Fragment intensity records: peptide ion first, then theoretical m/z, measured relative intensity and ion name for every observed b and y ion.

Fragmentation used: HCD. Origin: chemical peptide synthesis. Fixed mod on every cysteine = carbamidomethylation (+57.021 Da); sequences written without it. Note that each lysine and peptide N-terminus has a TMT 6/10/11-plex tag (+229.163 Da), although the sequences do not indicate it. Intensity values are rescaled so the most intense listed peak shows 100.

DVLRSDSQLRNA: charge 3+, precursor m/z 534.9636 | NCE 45
204.098	7	y2
345.197	100	b1
357.229	18	b4^2
360.199	10	y3
400.745	5	b5^2
444.266	88	b2
458.258	73	b6^2
473.283	35	y4
501.775	22	b7^2
523.771	2	y9^2
557.350	26	b3
565.804	33	b8^2
580.313	2	y10^2
601.342	7	y5
622.346	9	b9^2
629.847	10	y11^2
688.374	29	y6
803.401	6	y7
890.433	10	y8
1002.542	1	b7
1130.600	1	b8

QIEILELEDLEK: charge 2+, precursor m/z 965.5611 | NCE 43
358.229	100	b1
376.276	41	y1
471.313	26	b2
505.318	12	y2
600.355	60	b3
618.402	19	y3
713.440	21	b4
733.429	6	y4
826.524	10	b5
862.472	4	y5
955.566	11	b6
975.556	4	y6
1068.650	2	b7
1104.599	3	y7
1197.693	1	b8
1217.683	2	y8
1312.720	3	b9

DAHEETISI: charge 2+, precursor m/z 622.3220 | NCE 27
219.134	9	y2
332.218	2	y3
341.672	4	b4^2
345.197	1	b1
406.193	19	b5^2
433.266	1	y4
456.717	100	b6^2
513.259	29	b7^2
553.293	4	b3
556.775	38	b8^2
682.336	4	b4
811.378	5	b5
912.426	5	b6
1025.510	3	b7

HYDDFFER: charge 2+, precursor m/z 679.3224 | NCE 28
175.119	52	y1
367.229	29	b1
530.292	9	b2
598.298	100	y4
645.319	68	b3
713.325	75	y5
760.346	94	b4
828.352	11	y6
907.415	20	b5
991.416	33	y7
1054.483	15	b6
1183.526	29	b7

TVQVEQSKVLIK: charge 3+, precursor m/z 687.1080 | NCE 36
331.218	61	b1
376.276	100	y1
430.286	47	b2
489.360	53	y2
529.889	16	y5^2
558.345	66	b3
573.405	29	y6^2
602.444	69	y3
637.434	42	y7^2
657.413	39	b4
679.906	76	b8^2
701.512	45	y4
701.955	35	y8^2
729.440	72	b9^2
751.490	34	y9^2
785.982	78	b10^2
815.519	53	y10^2
842.524	51	b11^2
865.053	59	y11^2
914.514	24	b6
1001.547	14	b7
1058.770	8	y5
1145.802	12	y6
1273.861	9	y7
1358.804	3	b8
1402.903	11	y8
1457.873	5	b9
1501.972	4	y9
1570.957	4	b10

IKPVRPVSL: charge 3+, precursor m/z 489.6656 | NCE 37
132.102	17	y1
219.134	33	y2
343.254	22	b1
350.760	100	b2^2
399.286	5	b3^2
415.255	12	y4
448.820	38	b4^2
526.871	9	b5^2
562.871	48	y8^2
571.356	3	y5
575.397	3	b6^2
668.447	2	b8^2
670.425	7	y6
700.512	3	b2
767.477	31	y7

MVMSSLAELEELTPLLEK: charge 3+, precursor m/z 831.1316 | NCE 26
376.276	11	y1
414.773	34	y5^2
465.297	10	y6^2
505.318	15	y2
591.320	3	b3
618.402	12	y3
678.352	3	b4
828.539	100	y5
878.468	6	b6
929.587	28	y6
949.505	10	b7
1042.671	8	y7
1078.547	27	b8
1191.631	13	b9
1320.674	8	b10
1449.717	8	b11
1663.848	4	b13

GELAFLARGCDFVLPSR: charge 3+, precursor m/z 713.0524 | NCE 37
175.119	40	y1
262.151	3	y2
287.192	4	b1
359.204	33	y3
416.234	15	b2
472.288	14	y4
529.318	12	b3
544.327	14	b8^2
571.356	8	y5
572.837	1	b9^2
600.355	32	b4
603.806	2	y10^2
639.325	3	y11^2
652.853	2	b10^2
695.867	2	y12^2
710.366	100	b11^2
718.425	55	y6
747.424	33	b5
769.401	3	y13^2
783.900	26	b12^2
804.919	4	y14^2
833.452	36	y7
860.508	10	b6
861.461	9	y15^2
889.977	19	b14^2
925.983	2	y16^2
931.545	5	b7
982.019	7	b16^2
993.482	3	y8
1050.504	12	y9